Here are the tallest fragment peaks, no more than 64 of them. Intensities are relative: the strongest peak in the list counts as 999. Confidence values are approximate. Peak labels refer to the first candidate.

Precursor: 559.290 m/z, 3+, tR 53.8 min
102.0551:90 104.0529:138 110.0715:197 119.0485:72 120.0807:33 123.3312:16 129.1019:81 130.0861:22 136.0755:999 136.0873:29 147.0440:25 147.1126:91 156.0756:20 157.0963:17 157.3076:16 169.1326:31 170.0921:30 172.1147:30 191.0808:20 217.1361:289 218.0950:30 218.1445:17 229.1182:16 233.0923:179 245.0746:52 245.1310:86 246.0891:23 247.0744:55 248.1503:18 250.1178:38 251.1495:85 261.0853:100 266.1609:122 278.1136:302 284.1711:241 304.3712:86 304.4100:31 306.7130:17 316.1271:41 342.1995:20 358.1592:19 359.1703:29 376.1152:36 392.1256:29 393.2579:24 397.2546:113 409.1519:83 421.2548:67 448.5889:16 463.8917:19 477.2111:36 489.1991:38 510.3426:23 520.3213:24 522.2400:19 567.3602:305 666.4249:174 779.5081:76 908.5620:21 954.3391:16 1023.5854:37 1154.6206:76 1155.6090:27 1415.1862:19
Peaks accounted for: 147.1126: y1+ +K, 284.1711: y2+ +H, 397.2546: y3+ +I, 510.3426: y4+ +I, 567.3602: y5+ +G, 666.4249: y6+ +V, 779.5081: y7+ +L, 908.5620: y8+ +E, 1023.5854: y9+ +D, 1154.6206: y10+ +M, 278.1136: b2+ +YN, 409.1519: b3+ +M, 522.2400: b4+ +I, 129.1019: y1-H2O+, 130.0861: y1-NH3+, 266.1609: y2-H2O+, 261.0853: b2-NH3+, 392.1256: b3-NH3+, 250.1178: a2+, 157.0963: int. VG, 217.1361: int. MI-CO, 218.0950: int. NM-CO, 245.0746: int. DE, 245.1310: int. MI, 246.0891: int. NM, 247.0744: int. MD, 251.1495: int. IH, 342.1995: int. ELV, 358.1592: int. DEL, 376.1152: int. MDE, 421.2548: int. GIIH, 489.1991: int. IMDE, 102.0551: E immonium, 104.0529: M immonium, 110.0715: H immonium, 136.0755: Y immonium
Suggested sequence: YNMIMDELVGIIHK, probability 0.99
Modified residues: none; Theoretical neutral mass: 1674.8473 Da; Bonds covered: 12 of 13; Stretches of unproven order: Y1-N2

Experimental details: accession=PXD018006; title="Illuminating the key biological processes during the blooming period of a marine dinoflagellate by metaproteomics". Species of origin: Prorocentrum donghaiense. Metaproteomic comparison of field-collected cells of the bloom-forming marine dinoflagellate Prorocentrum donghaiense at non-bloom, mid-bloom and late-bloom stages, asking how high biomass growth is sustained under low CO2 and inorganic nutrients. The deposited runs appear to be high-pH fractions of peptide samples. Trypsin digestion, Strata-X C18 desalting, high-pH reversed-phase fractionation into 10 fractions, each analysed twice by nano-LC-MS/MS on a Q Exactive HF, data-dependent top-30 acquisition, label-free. Recorded for this sample: material: cells (field phytoplankton); setting: coastal sea, dinoflagellate bloom area; extract: tryptic peptides, high-pH reversed-phase fraction. Proteins were digested with trypsin. Acquisition details: instrument Q Exactive HF, fragmentation HCD.